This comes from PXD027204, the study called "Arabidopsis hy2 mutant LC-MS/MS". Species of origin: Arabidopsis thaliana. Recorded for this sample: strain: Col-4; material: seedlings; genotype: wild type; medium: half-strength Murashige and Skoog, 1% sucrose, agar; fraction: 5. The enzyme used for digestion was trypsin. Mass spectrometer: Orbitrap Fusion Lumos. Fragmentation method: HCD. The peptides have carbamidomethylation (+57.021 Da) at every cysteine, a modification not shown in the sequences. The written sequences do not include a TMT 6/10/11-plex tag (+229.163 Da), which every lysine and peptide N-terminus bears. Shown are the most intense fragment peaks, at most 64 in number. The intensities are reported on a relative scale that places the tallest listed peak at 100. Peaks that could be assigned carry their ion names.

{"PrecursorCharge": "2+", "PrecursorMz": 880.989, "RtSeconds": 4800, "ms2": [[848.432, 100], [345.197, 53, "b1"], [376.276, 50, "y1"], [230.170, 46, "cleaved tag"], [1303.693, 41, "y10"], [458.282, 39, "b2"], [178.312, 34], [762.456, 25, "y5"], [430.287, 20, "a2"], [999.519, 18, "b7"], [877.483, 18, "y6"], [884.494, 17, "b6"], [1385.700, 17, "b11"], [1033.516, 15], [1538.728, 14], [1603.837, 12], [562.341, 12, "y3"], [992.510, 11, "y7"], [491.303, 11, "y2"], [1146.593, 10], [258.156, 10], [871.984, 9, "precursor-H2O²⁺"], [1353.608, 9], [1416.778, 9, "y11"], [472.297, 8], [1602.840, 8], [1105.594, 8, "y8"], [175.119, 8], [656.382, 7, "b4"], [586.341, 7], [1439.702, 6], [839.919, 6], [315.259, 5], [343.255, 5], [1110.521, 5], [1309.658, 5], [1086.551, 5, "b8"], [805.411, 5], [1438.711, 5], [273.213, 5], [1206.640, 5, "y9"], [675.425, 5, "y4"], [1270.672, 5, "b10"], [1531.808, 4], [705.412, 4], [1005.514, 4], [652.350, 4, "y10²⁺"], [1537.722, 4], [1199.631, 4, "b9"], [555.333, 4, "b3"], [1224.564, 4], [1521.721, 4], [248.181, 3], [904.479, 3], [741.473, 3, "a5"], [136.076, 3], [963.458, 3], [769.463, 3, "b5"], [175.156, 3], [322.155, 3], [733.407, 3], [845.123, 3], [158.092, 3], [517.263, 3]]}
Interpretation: DLPTLDDSLADK
Probability correct: 99%
Calculated mass: 1759.9609 Da
Intensity explained: 57%
Backbone bonds with an ion: 11 of 11
Observed mass: 1759.963 Da
Probably mixed in: LENFGNELYEM(ox)R/2 at m/z 880.43, with y1 = 175.119; y2 = 322.155; b2 = 472.297; b3 = 586.341; b4 = 733.407; b7 = 1033.516; b8 = 1146.593; b9 = 1309.658; b10 = 1438.711